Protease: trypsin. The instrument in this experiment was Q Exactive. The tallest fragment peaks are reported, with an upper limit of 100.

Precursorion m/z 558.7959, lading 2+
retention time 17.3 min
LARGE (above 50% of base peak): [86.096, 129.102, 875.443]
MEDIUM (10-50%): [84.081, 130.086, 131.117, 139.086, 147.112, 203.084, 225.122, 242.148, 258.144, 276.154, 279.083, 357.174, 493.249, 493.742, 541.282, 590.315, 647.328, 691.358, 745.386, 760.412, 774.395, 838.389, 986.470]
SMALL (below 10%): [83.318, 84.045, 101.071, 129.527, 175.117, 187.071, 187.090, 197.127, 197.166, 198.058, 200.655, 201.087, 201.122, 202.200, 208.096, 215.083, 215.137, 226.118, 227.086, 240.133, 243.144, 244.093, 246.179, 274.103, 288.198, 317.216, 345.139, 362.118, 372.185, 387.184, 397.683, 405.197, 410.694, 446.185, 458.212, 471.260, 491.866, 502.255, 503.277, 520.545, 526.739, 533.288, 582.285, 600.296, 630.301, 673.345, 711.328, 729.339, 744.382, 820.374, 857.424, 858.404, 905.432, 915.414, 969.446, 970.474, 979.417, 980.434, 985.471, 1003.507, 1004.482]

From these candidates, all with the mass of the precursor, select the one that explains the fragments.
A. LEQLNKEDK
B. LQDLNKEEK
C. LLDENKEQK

B
The b and y ions that match come to 4 for A, 12 for B and 4 for C.

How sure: almost certain
Annotation: immonium E-H2O at 84.045; immonium K-NH3 at 84.081; immonium L/I at 86.096; immonium Q at 101.071; y1-H2O at 129.102; y1-NH3 at 130.086; y1 at 147.112; b2-NH3 at 225.122; b2 at 242.148; int(NK) at 243.144; int(QD) at 244.093; y2-H2O at 258.144; y2 at 276.154; b3 at 357.174; int(NKE) at 372.185; y3-H2O at 387.184; y3 at 405.197; y8-H2O^2+ at 493.249; y8-NH3^2+ at 493.742; y8^2+ at 502.255; y4 at 533.288; y5-NH3 at 630.301; y5 at 647.328; y6 at 760.412; y7-H2O at 857.424; y7-NH3 at 858.404; y7 at 875.443; b8 at 970.474; y8-H2O at 985.471; y8-NH3 at 986.470; y8 at 1003.507